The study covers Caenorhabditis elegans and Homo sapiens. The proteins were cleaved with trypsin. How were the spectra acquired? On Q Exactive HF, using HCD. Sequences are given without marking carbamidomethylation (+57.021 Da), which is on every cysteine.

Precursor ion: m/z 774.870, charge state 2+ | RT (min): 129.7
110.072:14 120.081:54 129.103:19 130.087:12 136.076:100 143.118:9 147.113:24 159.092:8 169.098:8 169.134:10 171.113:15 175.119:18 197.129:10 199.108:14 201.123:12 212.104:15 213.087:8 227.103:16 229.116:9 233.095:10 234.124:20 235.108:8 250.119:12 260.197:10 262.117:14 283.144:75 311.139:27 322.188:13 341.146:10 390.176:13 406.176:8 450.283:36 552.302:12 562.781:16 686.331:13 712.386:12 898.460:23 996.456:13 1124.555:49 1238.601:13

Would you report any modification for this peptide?
No modifications to list.

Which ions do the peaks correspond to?
m/z 120.081: imm. F
m/z 129.103: y1-H2O
m/z 130.087: y1-NH3
m/z 136.076: imm. Y
m/z 147.113: y1
m/z 159.092: imm. W
m/z 199.108: internal-PE-CO
m/z 212.104: internal-NP
m/z 227.103: internal-PE
m/z 234.124: internal-FN-CO
m/z 262.117: internal-FN
m/z 283.144: a2
m/z 311.139: b2
m/z 341.146: internal-NPE
m/z 450.283: y3
m/z 562.781: y8(2+)
m/z 712.386: y5
m/z 898.460: y6
m/z 1124.555: y8
m/z 1238.601: y9

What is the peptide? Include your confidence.
YFNPEWFDFRK (0.99)

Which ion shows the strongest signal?
The peak at m/z 136.076 is imm. Y: the immonium ion of tyrosine.

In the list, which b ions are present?
b2.

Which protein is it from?
Asparagine synthetase [glutamine-hydrolyzing] (asns-2, Q21463, Caenorhabditis elegans), residues 194 to 204.